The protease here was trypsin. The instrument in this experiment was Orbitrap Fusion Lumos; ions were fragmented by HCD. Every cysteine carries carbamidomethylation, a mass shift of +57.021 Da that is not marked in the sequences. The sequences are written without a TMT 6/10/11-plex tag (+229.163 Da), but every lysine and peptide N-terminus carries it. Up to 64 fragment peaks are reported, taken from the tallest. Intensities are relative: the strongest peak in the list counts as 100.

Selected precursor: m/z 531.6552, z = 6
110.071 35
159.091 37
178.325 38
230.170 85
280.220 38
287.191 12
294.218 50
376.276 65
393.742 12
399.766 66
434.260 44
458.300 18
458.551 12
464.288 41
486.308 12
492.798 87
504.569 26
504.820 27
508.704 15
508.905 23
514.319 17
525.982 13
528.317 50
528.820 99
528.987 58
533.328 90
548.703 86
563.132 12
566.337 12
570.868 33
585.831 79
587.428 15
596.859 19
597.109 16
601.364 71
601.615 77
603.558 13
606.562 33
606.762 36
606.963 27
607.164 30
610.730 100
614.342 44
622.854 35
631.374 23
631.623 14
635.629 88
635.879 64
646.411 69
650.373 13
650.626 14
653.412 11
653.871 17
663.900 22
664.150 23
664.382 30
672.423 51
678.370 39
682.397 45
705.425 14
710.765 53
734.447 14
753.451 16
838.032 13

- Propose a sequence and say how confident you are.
  KPNEGADGQWKKGFVLHK (99%)

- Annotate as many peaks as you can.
  y1 376.276, y8^3 548.703, y9^3 610.730, y10^3 653.412, y11^3 672.423, y12^3 710.765, y13^3 734.447, y14^3 753.451, b1 587.428, b1^2 294.218, b3^2 399.766, b4^2 464.288, b5^2 492.798, b6^2 528.317, b7^2 585.831, b8^2 614.342, b9^2 678.370, prec-NH3^6 528.820, imm H 110.071, imm W 159.091, cleaved tag 230.170, prec-NH3^6 isotope 528.987